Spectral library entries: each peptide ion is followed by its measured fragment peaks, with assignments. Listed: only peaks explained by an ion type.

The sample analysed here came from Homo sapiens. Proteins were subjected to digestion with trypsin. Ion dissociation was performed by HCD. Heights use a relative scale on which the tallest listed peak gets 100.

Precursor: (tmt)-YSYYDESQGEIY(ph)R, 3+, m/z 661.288
[
101.071[9] <Q immonium>
102.055[28] <E immonium>
112.087[7] <R-NH3 immonium>
136.076[81] <Y immonium>
158.092[9] <y1-NH3+>
175.119[46] <y1+>
187.071[6] <internal GE>
198.087[4] <internal SQ-H2O>
199.071[9] <internal ES-H2O>
216.042[15] <Y(ph) immonium>
216.098[12] <internal SQ>
217.082[8] <internal ES>
227.066[5] <internal DE-H2O>
230.170[41] <intact tag>
245.077[17] <internal DE>
279.097[11] <internal YD>
300.155[5] <internal GEI>
321.636[4] <y4-H2O++>
357.121[6] <internal IY(ph)>
365.238[7] <a1+>
393.233[17] <b1+>
401.121[15] <y2-NH3+>
414.176[13] <y6-H2O++>
418.148[28] <y2+>
452.271[5] <a2+>
462.256[5] <b2-H2O+>
480.265[41] <b2+>
514.205[6] <y3-NH3+>
531.232[44] <y3+>
615.333[23] <a3+>
625.318[11] <b3-H2O+>
642.265[16] <y4-H2O+>
643.328[79] <b3+>
717.296[100] <y5+>
778.396[12] <a4+>
806.391[40] <b4+>
827.343[7] <y6-H2O+>
828.328[30] <y6-NH3+>
914.374[4] <y7-H2O+>
921.418[88] <b5+>
932.387[16] <y7+>
1022.461[9] <a6+>
1043.417[3] <y8-H2O+>
1050.460[19] <b6+>
1119.481[7] <b7-H2O+>
1137.489[5] <b7+>
]
Estimated confidence: 99%

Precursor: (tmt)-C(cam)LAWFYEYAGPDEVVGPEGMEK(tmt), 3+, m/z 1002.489
[
102.056[11] <E immonium>
104.053[2] <M immonium>
120.081[33] <F immonium>
136.076[92] <Y immonium>
155.082[27] <internal GP>
159.092[11] <W immonium>
185.092[8] <internal PD-CO>
199.108[5] <internal PE-CO>
213.087[46] <internal PD>
227.103[14] <internal PE>
229.119[3] <internal EV>
230.170[74] <intact tag>
245.077[10] <internal DE>
265.118[4] <internal YE-CO>
270.108[41] <internal GPD>
283.144[4] <internal FY-CO>
284.125[15] <internal GPE>
293.113[15] <internal YE>
311.140[3] <internal FY>
341.146[10] <internal AGPD>
342.130[53] <internal PDE>
344.146[4] <internal DEV>
376.276[58] <y1+>
390.201[18] <b1+>
399.152[23] <internal GPDE>
440.182[3] <internal FYE>
441.198[9] <internal PDEV>
460.242[18] <y6++>
475.291[5] <a2+>
503.285[25] <b2+>
505.319[34] <y2+>
546.327[3] <a3+>
574.323[77] <b3+>
636.359[17] <y3+>
693.381[55] <y4+>
732.406[11] <a4+>
760.402[73] <b4+>
804.414[4] <y5-H2O+>
822.425[12] <y5+>
879.474[10] <a5+>
907.470[77] <b5+>
919.477[53] <y6+>
958.483[3] <y7-H2O+>
976.498[100] <y7+>
1042.541[3] <a6+>
1070.535[27] <b6+>
1075.567[50] <y8+>
1174.633[5] <y9+>
1199.577[71] <b7+>
1334.641[9] <a8+>
1362.642[36] <b8+>
1433.677[23] <b9+>
1490.697[18] <b10+>
1515.754[4] <y12+>
1572.776[8] <y13+>
]
Estimated confidence: 99%

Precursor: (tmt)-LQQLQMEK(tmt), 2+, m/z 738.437
[
101.072[6] <Q immonium>
102.056[3] <E immonium>
230.170[100] <intact tag>
315.260[11] <a1+>
343.255[19] <b1+>
376.276[41] <y1+>
471.314[12] <b2+>
505.319[8] <y2+>
571.377[4] <a3+>
599.372[14] <b3+>
636.359[9] <y3+>
684.460[3] <a4+>
712.456[7] <b4+>
729.926[15] <precursor-NH3++>
764.418[7] <y4+>
840.514[9] <b5+>
877.502[6] <y5+>
971.554[3] <b6+>
1005.561[5] <y6+>
1100.600[3] <b7+>
1116.593[3] <y7-NH3+>
1133.621[5] <y7+>
]
Estimated confidence: 99%

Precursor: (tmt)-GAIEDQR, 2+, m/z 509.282
[
101.072[16] <Q immonium>
102.056[14] <E immonium>
112.087[19] <R-NH3 immonium>
157.109[5] <y1-H2O+>
158.093[25] <y1-NH3+>
175.119[80] <y1+>
230.170[58] <intact tag>
285.167[10] <y2-H2O+>
286.151[17] <y2-NH3+>
287.192[7] <b1+>
303.178[100] <y2+>
330.234[7] <a2+>
358.229[20] <b2+>
418.204[2] <y3+>
443.318[6] <a3+>
471.314[14] <b3+>
572.361[6] <a4+>
600.355[11] <b4+>
715.383[40] <b5+>
]
Estimated confidence: 95%

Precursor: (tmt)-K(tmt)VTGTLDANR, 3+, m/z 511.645
[
112.087[13] <R-NH3 immonium>
158.093[15] <y1-NH3+>
159.077[1] <internal TG>
175.119[56] <y1+>
186.087[1] <internal AN>
187.071[3] <internal DA>
230.170[45] <intact tag>
272.136[9] <y2-NH3+>
294.218[13] <b1++>
343.173[3] <y3-NH3+>
343.752[7] <b2++>
360.199[49] <y3+>
394.276[6] <b3++>
422.787[8] <b4++>
458.199[2] <y4-NH3+>
464.305[3] <b5-H2O++>
473.311[17] <b5++>
475.226[2] <y4+>
505.970[2] <precursor-NH3+++>
529.853[9] <b6++>
587.366[100] <b7++>
587.430[2] <b1+>
588.311[2] <y5+>
622.885[8] <b8++>
679.907[2] <b9++>
746.379[8] <y7+>
847.428[12] <y8+>
946.495[8] <y9+>
]
Estimated confidence: 99%